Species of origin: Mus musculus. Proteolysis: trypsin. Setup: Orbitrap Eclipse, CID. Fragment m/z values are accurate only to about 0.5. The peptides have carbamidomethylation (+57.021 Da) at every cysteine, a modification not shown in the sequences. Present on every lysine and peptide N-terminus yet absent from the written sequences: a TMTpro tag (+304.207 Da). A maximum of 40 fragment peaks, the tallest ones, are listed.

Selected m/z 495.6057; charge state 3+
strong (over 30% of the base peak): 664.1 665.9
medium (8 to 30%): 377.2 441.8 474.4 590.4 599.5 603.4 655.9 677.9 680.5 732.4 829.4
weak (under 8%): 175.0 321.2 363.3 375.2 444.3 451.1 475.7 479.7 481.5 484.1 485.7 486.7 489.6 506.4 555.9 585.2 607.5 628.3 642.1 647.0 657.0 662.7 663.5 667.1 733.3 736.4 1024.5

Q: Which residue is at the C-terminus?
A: R = arginine.

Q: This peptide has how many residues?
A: The peptide has 9 residues.

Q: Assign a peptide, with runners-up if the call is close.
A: RYEEEVSLR
Probability: 99%

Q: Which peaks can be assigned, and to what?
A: y1 = 175.0 | y3 = 375.2 | y4 = 474.4 | y5 = 603.4 | y6 = 732.4 | y8 = 1024.5 | b3^2 = 377.2 | b4^2 = 441.8 | b5^2 = 506.4 | b6^2 = 555.9 | b7^2 = 599.5 | b8^2 = 655.9 | b2-NH3 = 607.5 | b3-NH3 = 736.4 | b7-H2O^2 = 590.4 | b8-H2O^2 = 647.0 | y6 isotope = 733.3

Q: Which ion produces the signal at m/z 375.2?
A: The peak at m/z 375.2 is y3: the last 3 residues (SLR), charge 1+.

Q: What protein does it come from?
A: Keratin, type II cuticular Hb1 (Krt81, Q9ERE2), residues 193 to 201; number of other genes with the same peptide: 1.

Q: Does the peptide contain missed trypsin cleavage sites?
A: The count is 1, after R1.